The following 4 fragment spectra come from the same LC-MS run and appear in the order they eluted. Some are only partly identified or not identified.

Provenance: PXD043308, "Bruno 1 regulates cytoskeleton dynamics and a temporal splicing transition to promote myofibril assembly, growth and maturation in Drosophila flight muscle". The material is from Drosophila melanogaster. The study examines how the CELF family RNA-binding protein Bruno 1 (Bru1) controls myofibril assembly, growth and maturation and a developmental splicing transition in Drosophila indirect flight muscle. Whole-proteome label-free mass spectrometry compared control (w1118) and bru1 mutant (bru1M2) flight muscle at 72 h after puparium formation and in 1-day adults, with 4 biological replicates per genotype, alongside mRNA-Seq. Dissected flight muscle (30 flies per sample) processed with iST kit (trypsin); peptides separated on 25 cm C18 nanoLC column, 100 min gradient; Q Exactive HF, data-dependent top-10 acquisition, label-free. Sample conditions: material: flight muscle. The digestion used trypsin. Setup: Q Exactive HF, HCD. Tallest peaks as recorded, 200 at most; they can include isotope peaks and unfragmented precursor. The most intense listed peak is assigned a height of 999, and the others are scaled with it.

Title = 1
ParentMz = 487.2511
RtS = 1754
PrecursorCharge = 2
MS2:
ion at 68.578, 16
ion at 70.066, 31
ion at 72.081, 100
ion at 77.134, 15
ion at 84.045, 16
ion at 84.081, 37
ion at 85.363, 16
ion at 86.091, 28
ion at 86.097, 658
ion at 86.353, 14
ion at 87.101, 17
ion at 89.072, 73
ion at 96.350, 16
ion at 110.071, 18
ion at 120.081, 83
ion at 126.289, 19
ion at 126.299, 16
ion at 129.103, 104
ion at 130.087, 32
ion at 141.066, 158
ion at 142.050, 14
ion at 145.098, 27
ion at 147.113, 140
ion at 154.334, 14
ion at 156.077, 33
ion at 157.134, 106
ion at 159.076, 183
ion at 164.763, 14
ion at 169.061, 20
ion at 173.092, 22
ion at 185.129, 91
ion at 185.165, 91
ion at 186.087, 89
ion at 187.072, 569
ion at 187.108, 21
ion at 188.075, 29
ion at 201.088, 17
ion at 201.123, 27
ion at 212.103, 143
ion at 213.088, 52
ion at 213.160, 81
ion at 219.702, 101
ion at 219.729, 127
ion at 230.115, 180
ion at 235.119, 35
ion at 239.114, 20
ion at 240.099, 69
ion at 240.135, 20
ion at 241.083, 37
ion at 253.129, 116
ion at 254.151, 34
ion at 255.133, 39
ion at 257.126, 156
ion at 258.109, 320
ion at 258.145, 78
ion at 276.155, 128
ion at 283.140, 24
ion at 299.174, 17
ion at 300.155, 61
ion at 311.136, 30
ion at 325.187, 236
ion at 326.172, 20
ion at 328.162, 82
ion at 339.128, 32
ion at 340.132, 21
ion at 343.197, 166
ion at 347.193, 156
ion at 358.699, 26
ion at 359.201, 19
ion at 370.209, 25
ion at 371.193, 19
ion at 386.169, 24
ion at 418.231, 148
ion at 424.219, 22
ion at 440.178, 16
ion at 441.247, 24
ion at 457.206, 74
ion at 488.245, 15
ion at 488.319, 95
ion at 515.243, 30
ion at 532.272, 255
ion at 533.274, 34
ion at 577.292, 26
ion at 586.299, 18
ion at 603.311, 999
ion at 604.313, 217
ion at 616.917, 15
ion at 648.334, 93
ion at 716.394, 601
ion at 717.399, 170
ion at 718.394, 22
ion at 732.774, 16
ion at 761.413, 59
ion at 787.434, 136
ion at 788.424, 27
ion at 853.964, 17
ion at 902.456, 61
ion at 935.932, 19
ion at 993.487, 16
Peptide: AN(deam)AIANAAEK (confident)
PTMs: deamidation on N2
Error: +0.0 ppm
Residues the ladder does not order: none
Assigned peaks:
147.113 → y1
276.155 → y2
347.193 → y3
418.231 → y4
532.272 → y5
603.311 → y6
716.394 → y7
358.699 → y7++
787.434 → y8
902.456 → y9
187.072 → b2
258.109 → b3
371.193 → b4
129.103 → y1-H2O
130.087 → y1-NH3
258.145 → y2-H2O
515.243 → y5-NH3
169.061 → b2-H2O
240.099 → b3-H2O
241.083 → b3-NH3
424.219 → b5-H2O
159.076 → a2
230.115 → a3
343.197 → a4
157.134 → AI-CO internal
173.092 → AE-CO internal
185.129 → AI internal
186.087 → AN internal
201.088 → AE internal
257.126 → ANA internal
299.174 → IAN internal
300.155 → N(deam)AI internal
328.162 → ANAA internal
370.209 → AIAN internal
386.169 → NAAE internal
84.045 → E-H2O immonium
84.081 → K-NH3 immonium
86.097 → L/I immonium
87.101 → L/I immonium M+1
188.075 → b2 M+1
359.201 → y7++ M+1
533.274 → y5 M+1
604.313 → y6 M+1
717.399 → y7 M+1

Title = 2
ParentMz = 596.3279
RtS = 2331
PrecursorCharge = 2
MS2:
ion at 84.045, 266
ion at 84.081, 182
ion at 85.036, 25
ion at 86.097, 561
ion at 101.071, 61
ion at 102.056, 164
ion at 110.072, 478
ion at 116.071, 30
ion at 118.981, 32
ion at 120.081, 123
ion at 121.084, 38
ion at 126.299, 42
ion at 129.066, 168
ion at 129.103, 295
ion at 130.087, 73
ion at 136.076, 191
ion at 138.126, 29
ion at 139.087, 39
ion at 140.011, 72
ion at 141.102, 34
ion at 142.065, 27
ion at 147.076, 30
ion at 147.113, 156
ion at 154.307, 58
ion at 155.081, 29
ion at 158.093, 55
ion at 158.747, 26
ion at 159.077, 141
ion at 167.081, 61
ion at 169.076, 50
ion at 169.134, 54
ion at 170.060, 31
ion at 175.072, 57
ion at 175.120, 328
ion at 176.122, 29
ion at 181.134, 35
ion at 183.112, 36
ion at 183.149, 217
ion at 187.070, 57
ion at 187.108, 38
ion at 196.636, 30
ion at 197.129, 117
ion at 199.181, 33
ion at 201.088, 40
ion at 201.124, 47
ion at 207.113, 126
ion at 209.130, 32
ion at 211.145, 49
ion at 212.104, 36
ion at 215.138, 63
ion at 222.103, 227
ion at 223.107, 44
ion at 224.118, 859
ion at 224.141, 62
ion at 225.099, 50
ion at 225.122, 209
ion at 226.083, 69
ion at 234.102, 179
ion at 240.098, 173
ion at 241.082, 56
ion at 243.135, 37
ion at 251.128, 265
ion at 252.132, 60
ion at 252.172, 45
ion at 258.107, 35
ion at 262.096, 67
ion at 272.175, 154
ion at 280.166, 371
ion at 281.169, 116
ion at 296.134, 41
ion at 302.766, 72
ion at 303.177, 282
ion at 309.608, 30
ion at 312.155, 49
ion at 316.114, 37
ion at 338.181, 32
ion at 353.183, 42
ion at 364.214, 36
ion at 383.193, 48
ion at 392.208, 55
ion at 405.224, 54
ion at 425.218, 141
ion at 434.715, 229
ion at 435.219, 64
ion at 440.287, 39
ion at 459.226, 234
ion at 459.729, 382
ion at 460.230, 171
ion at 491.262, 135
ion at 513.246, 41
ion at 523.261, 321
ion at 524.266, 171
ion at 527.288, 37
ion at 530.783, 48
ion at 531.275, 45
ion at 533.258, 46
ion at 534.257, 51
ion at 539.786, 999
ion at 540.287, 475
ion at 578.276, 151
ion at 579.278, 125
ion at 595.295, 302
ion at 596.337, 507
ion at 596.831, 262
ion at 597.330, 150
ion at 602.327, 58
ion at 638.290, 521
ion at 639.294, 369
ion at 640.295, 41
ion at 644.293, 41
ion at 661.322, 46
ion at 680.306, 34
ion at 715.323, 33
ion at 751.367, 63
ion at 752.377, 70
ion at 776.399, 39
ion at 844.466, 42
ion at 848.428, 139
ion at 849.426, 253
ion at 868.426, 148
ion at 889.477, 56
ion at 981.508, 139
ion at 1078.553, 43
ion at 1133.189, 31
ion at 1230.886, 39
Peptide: IPLHELE(cam)QR (tentative) / IPLH(cam)ELEQR (doubtful)
Localization is not certain.
Assigned peaks (best match):
175.120 → y1
303.177 → y2
602.327 → y4
868.426 → y6
434.715 → y6++
981.508 → y7
491.262 → y7++
1078.553 → y8
539.786 → y8++
211.145 → b2
889.477 → b7
158.093 → y1-NH3
530.783 → y8-H2O++
531.275 → y8-NH3++
183.149 → a2
84.045 → E-H2O immonium
86.097 → L/I immonium
101.071 → Q immonium
102.056 → E immonium
110.072 → H immonium
176.122 → y1 M+1
435.219 → y6++ M+1
540.287 → y8++ M+1

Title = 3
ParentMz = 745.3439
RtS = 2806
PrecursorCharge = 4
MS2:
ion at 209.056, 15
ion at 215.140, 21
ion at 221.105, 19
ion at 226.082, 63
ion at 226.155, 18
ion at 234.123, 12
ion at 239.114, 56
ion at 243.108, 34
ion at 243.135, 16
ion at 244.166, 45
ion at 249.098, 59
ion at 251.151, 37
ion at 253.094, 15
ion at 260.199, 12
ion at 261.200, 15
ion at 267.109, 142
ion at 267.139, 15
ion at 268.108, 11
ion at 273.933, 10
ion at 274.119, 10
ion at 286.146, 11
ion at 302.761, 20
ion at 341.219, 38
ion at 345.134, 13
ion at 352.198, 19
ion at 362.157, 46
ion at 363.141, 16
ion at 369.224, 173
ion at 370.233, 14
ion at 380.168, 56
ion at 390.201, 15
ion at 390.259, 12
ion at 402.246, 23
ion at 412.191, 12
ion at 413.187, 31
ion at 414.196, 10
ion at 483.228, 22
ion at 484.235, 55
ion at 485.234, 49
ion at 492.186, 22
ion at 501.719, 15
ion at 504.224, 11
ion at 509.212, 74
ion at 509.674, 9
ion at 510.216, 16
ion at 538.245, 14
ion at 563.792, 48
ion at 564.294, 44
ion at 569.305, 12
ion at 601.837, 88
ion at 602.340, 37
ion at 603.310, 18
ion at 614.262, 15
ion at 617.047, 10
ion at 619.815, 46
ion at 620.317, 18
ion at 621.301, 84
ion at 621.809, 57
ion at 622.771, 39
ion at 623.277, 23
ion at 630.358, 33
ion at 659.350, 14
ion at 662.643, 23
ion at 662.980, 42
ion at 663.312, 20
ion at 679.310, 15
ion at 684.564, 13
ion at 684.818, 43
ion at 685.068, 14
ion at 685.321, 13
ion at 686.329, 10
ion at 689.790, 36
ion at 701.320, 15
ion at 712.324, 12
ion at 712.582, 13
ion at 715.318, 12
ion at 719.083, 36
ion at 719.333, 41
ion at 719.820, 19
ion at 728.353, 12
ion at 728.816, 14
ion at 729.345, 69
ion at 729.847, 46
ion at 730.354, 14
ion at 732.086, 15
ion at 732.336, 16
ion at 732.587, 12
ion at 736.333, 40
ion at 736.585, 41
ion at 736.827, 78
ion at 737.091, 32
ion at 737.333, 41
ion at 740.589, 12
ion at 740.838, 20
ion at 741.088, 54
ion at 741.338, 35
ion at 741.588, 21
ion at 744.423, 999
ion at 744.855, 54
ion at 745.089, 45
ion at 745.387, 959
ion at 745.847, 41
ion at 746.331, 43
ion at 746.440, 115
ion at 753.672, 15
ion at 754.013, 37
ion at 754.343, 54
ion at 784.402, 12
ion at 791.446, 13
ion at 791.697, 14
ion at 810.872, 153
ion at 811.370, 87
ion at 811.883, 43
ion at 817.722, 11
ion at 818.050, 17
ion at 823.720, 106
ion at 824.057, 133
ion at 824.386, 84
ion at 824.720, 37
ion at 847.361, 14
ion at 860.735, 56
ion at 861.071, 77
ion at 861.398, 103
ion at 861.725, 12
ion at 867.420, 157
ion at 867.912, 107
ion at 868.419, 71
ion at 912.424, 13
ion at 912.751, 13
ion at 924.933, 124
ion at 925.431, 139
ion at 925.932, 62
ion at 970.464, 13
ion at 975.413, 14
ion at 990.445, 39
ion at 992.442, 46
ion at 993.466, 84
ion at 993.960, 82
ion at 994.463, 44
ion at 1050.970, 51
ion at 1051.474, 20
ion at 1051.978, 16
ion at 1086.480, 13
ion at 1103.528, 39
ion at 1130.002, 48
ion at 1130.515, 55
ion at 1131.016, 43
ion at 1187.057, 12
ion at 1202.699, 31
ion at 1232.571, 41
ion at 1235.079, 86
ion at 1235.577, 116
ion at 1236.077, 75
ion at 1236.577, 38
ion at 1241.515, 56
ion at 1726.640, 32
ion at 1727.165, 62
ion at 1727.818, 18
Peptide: NQHEPISADHDLYSEDRWSQAEPPR as its M+1 isotope (confident)
PTMs: none
Residues the ladder does not order: N1-Q2, P5-I6, S14-E15, S19-Q20, A21-E22, P23-R25
Assigned peaks:
369.224 → y3
569.305 → y5
784.402 → y7
970.464 → y8
563.792 → y9++
621.301 → y10++
729.345 → y12++
810.872 → y13++
867.420 → y14++
924.933 → y15++
993.466 → y16++
662.643 → y16+++
1050.970 → y17++
1086.480 → y18++
1130.002 → y19++
753.672 → y19+++
1235.079 → y21++
823.720 → y21+++
912.424 → y23+++
684.564 → y23++++
243.108 → b2
380.168 → b3
509.212 → b4
719.333 → b6
992.442 → b9
622.771 → b11++
679.310 → b12++
352.198 → y3-NH3
226.082 → b2-NH3
362.157 → b3-H2O
363.141 → b3-NH3
492.186 → b4-NH3
975.413 → b9-NH3
614.262 → b11-NH3++
740.589 → prec-H2O++++
740.838 → prec-NH3++++
745.089 → prec++++
239.114 → HE-CO internal
249.098 → HE-H2O internal
253.094 → DH internal
267.109 → HE internal
274.119 → WS internal
510.216 → b4 M+1
564.294 → y9++ M+1
621.809 → y10++ M+1
623.277 → b11++ M+1
662.980 → y16+++ M+1
663.312 → y16+++ M+2
684.818 → y23++++ M+1
685.068 → y23++++ M+2
685.321 → y23++++ M+3
729.847 → y12++ M+1
730.354 → y12++ M+2
741.088 → prec-NH3++++ M+1
741.338 → prec-NH3++++ M+2
741.588 → prec-NH3++++ M+3
754.013 → y19+++ M+1
754.343 → y19+++ M+2
811.370 → y13++ M+1
824.057 → y21+++ M+1
824.386 → y21+++ M+2
824.720 → y21+++ M+3
912.751 → y23+++ M+1
925.431 → y15++ M+1
925.932 → y15++ M+2
993.960 → y16++ M+1
994.463 → y16++ M+2
1051.474 → y17++ M+1
1051.978 → y17++ M+2
1235.577 → y21++ M+1
1236.077 → y21++ M+2
1236.577 → y21++ M+3

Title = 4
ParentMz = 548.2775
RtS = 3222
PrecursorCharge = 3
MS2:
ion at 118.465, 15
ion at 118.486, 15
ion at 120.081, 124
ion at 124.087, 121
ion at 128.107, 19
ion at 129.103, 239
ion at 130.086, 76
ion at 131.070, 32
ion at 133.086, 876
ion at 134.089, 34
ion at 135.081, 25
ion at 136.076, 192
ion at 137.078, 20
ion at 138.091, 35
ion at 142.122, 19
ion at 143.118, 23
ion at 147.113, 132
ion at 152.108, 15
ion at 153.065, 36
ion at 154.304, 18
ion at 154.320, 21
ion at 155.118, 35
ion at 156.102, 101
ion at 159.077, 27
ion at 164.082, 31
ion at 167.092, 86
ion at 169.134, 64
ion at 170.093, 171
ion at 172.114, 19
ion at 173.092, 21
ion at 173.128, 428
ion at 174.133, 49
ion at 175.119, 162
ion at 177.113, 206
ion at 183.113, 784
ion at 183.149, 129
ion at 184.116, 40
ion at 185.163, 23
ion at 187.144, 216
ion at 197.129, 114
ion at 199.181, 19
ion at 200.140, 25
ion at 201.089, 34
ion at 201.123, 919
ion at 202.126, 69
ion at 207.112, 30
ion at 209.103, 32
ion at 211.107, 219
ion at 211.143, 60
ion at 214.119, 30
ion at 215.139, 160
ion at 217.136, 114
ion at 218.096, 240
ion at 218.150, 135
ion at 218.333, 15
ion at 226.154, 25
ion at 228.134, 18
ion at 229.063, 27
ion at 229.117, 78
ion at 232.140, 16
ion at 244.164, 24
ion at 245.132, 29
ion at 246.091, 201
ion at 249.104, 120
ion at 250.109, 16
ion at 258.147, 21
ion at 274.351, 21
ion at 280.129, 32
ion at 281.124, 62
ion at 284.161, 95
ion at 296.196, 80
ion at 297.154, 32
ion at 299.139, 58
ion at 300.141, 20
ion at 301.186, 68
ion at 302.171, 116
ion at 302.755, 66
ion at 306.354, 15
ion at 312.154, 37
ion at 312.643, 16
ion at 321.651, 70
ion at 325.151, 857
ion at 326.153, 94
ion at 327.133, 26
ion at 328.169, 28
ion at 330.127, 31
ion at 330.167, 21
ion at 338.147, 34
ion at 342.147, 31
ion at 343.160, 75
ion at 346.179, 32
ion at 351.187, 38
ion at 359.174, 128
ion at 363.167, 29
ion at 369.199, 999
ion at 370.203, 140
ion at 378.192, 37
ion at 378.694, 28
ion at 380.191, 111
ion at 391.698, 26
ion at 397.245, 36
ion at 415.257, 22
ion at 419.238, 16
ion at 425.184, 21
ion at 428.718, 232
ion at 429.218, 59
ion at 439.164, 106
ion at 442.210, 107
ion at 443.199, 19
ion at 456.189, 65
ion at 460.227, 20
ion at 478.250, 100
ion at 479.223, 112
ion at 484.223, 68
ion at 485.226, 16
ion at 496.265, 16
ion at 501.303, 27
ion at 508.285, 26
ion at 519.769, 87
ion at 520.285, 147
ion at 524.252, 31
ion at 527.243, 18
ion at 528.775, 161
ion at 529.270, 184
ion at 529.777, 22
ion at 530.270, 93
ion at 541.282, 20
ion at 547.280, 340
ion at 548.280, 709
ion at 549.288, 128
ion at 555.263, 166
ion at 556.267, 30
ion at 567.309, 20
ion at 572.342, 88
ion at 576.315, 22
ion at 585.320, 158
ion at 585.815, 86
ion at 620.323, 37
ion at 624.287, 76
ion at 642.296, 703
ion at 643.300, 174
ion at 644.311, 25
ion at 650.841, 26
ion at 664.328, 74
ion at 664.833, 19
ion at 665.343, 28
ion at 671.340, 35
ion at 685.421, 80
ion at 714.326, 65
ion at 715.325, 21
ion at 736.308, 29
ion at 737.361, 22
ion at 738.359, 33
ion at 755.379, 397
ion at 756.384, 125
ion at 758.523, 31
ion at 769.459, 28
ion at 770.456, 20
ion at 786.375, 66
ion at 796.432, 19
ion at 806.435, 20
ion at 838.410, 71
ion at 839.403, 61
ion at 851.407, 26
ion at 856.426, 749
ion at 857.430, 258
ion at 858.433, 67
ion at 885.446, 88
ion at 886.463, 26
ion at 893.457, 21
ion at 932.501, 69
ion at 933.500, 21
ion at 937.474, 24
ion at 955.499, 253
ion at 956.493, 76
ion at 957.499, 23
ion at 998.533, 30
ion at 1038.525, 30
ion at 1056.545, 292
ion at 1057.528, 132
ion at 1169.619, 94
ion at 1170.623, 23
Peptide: EVNMLTVTLSADH(cam)R (fairly confident)
PTMs: carbamidomethylation on H13
Error: -2.3 ppm
Residues the ladder does not order: E1-V2
Assigned peaks:
175.119 → y1
369.199 → y2
484.223 → y3
555.263 → y4
642.296 → y5
321.651 → y5++
755.379 → y6
378.192 → y6++
856.426 → y7
428.718 → y7++
955.499 → y8
478.250 → y8++
1056.545 → y9
528.775 → y9++
1169.619 → y10
585.320 → y10++
650.841 → y11++
229.117 → b2
343.160 → b3
351.187 → y2-H2O
624.287 → y5-H2O
312.643 → y5-H2O++
737.361 → y6-H2O
738.359 → y6-NH3
838.410 → y7-H2O
839.403 → y7-NH3
937.474 → y8-H2O
1038.525 → y9-H2O
519.769 → y9-H2O++
576.315 → y10-H2O++
211.107 → b2-H2O
325.151 → b3-H2O
456.189 → b4-H2O
201.123 → a2
548.280 → prec+++
159.077 → SA internal
187.144 → LT-CO internal
197.129 → LT-H2O internal
214.119 → VN internal
215.139 → LT internal
217.136 → ML-CO internal
218.096 → NM-CO internal
245.132 → ML internal
246.091 → NM internal
284.161 → TVT-H2O internal
302.171 → TVT internal
328.169 → MLT-H2O internal
346.179 → MLT internal
359.174 → NML internal
415.257 → LTVT internal
202.126 → a2 M+1
326.153 → b3-H2O M+1
370.203 → y2 M+1
378.694 → y6++ M+1
429.218 → y7++ M+1
485.226 → y3 M+1
556.267 → y4 M+1
643.300 → y5 M+1
756.384 → y6 M+1
857.430 → y7 M+1
858.433 → y7 M+2
956.493 → y8 M+1
957.499 → y8 M+2
1170.623 → y10 M+1